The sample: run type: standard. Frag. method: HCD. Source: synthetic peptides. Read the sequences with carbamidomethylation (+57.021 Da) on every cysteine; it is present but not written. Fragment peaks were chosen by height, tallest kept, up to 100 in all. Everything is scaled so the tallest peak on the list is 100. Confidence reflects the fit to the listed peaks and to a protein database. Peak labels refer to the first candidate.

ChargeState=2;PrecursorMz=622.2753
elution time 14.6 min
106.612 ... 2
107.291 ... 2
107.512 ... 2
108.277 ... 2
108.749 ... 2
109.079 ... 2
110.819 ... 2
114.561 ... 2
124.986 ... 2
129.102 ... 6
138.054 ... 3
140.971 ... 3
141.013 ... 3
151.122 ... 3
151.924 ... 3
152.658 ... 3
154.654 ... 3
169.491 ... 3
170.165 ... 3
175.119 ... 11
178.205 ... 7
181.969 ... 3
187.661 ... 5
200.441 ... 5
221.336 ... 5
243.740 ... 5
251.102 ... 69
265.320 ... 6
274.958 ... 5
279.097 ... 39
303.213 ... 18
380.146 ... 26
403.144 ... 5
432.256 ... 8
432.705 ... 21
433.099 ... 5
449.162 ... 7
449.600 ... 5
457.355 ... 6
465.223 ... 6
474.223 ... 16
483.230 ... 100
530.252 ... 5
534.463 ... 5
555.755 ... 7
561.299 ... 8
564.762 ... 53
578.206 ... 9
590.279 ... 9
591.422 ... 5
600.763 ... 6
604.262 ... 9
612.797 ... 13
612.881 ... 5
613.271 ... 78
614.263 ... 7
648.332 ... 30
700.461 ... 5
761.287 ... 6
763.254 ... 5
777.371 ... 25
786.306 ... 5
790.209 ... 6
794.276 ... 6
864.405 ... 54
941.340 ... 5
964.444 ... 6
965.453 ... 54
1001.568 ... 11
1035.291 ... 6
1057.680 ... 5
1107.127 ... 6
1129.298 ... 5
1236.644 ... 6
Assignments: y1 +R 175.119 | y2 +K 303.213 | y3 +E 432.256 | y4 +E 561.299 | y5 +S 648.332 | y6 +E 777.371 | y7 +S 864.405 | y7++ 432.705 | y8 +T 965.453 | y8++ 483.230 | y9++ +Y 564.762 | b2 +DY 279.097 | b3 +T 380.146 | b8 941.340 | y8-H2O++ 474.223 | y9-H2O++ 555.755 | b4-H2O 449.162 | b5-H2O 578.206 | b7-H2O 794.276 | a2 251.102 | parent-H2O++ 613.271
Ranking:
- DYTSESEEKR [99%]
Mods: none | Chemical formula: C50H78N14O23 | Calculated monoisotopic mass: 1242.5364 Da | Precursor mass error: -0.3 ppm | Intensity explained: 71% | Bond coverage: 9 of 9 | Residues the ladder does not order: none